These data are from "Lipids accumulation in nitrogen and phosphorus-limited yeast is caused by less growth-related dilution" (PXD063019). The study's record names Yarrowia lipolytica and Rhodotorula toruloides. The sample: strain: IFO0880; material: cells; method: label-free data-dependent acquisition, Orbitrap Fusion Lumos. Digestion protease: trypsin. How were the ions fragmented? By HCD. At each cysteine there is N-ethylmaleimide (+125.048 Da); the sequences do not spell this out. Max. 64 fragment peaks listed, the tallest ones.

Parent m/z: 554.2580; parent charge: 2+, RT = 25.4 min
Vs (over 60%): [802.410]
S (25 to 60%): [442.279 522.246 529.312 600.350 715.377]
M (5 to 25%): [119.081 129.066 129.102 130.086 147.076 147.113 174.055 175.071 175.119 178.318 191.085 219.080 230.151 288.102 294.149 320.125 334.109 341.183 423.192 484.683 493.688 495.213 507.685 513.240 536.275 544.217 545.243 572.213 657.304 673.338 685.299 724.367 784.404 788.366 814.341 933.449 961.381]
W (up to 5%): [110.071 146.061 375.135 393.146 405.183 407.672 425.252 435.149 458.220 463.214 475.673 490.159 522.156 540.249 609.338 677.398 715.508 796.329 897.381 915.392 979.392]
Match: SSMSDASPVAR
Confidence in the match: 99%
Molecular formula: C43H74N14O18S | Monoisotopic mass: 1106.5026 Da | Backbone bonds with an ion: 7 of 10 | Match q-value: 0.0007 | Order not shown by the fragments: P8-A10
Explained peaks: 175.119 [y1], 442.279 [y4], 529.312 [y5], 600.350 [y6], 715.377 [y7], 802.410 [y8], 933.449 [y9], 175.071 [b2], 393.146 [b4], 425.252 [y4-NH3], 784.404 [y8-H2O], 458.220 [y9-H2O^2+], 288.102 [b3-H2O], 375.135 [b4-H2O], 490.159 [b5-H2O], 915.392 [b10-H2O], 147.076 [a2], 191.085 [internal SM-CO], 219.080 [internal SM], 334.109 [internal MSD]